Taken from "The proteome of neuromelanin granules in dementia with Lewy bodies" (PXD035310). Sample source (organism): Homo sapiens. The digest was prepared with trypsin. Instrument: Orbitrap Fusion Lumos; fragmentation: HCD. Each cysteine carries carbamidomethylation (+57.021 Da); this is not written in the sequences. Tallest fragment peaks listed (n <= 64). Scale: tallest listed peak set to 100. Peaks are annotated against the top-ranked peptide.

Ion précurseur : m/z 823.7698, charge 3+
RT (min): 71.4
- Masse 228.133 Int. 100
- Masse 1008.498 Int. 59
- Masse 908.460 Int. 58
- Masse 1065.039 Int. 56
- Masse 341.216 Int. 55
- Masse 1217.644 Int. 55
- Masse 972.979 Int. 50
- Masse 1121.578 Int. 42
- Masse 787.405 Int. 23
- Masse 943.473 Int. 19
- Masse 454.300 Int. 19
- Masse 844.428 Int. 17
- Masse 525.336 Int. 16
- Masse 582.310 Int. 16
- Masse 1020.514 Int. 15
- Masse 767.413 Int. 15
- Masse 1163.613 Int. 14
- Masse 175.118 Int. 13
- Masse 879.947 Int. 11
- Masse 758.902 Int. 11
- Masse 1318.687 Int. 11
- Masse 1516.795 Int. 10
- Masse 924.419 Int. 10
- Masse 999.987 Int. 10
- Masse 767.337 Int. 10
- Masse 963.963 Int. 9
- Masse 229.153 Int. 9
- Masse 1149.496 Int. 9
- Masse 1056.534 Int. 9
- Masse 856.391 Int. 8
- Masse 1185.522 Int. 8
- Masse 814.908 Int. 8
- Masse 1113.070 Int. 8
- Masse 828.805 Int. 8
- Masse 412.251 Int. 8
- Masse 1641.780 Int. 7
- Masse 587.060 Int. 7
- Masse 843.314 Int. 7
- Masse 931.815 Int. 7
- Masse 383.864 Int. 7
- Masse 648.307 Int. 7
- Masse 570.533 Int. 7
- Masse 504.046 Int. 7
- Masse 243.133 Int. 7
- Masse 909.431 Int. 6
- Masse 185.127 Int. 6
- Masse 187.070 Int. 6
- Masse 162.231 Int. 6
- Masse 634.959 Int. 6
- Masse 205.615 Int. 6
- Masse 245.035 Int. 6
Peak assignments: 175.118 [y1 +R], 1217.644 [y10], 1318.687 [y11 +T], 1516.795 [y13 +PT], 758.902 [y13++], 787.405 [y14++ +G], 844.428 [y15++ +N], 879.947 [y16++ +A], 908.460 [y17++ +G], 972.979 [y18++ +E], 1008.498 [y19++ +A], 1065.039 [y20++ +I], 1121.578 [y21++ +I], 228.133 [b2 +AK(+27.99)], 341.216 [b3 +I], 454.300 [b4 +I], 525.336 [b5 +A], 999.987 [y19-NH3++], 1056.534 [y20-NH3++], 1113.070 [y21-NH3++], 185.127 [internal IA], 187.070 [internal EG], 243.133 [internal LE]
Candidate: AK(+27.99)IIAEGANGPTTPEADKIFLER, probability 90%
Formula: C109H177N29O36
Theoretical neutral mass: 2468.2911 Da
Mass error: -1.4 ppm
Explained intensity: 72%
Observed mass: 2468.288 Da